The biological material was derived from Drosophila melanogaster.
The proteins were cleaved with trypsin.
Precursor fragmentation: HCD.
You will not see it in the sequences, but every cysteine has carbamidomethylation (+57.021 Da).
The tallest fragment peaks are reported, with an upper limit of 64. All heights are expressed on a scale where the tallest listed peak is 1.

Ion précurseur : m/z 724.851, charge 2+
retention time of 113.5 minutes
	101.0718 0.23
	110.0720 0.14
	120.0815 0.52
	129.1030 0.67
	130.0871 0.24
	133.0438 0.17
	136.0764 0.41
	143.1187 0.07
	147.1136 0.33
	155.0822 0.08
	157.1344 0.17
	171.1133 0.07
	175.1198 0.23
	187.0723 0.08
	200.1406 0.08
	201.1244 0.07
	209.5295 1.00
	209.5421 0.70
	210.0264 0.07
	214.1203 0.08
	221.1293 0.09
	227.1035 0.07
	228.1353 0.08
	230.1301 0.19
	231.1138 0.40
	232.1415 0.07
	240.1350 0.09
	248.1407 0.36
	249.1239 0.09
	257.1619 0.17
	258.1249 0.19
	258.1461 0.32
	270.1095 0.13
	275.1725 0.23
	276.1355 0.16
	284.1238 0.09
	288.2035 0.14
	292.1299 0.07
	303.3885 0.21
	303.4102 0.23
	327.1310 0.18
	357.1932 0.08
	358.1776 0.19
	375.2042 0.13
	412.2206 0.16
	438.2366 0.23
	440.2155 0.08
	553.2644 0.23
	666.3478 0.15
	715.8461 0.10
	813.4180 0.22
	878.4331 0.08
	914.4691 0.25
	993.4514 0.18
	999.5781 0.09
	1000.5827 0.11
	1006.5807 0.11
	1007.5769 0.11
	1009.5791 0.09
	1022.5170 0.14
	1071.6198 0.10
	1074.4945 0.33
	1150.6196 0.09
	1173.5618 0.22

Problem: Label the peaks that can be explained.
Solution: 101.0718 [a1], 120.0815 [imm(F)], 129.1030 [y1-H2O], 130.0871 [y1-NH3], 133.0438 [imm(C(cam))], 136.0764 [imm(Y)], 147.1136 [y1], 221.1293 [int TF-CO], 231.1138 [int TF-H2O], 248.1407 [a2], 249.1239 [int TF], 257.1619 [y2-H2O], 258.1249 [b2-H2O], 258.1461 [y2-NH3], 275.1725 [y2], 276.1355 [b2], 292.1299 [int YQ], 357.1932 [b3-H2O], 358.1776 [b3-NH3], 375.2042 [b3], 438.2366 [y3], 553.2644 [y4], 666.3478 [y5], 715.8461 [p-H2O 2+], 813.4180 [y6], 878.4331 [b7-H2O], 914.4691 [y7], 993.4514 [b8-H2O], 1074.4945 [y8], 1173.5618 [y9]

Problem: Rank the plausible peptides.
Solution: QFVCTFLDYQK
P(correct): 0.99

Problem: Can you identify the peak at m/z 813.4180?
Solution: At m/z 813.4180 the ion is y6, which denotes the last 6 residues (FLDYQK), charge 1+.

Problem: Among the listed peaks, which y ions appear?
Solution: y1, y2, y3, y4, y5, y6, y7, y8 and y9.

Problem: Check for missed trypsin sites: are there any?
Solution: No site was missed.

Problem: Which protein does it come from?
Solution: GH03273p (CG8128, Q961V9), residues 282 to 292; it is shared, with other genes numbering 1.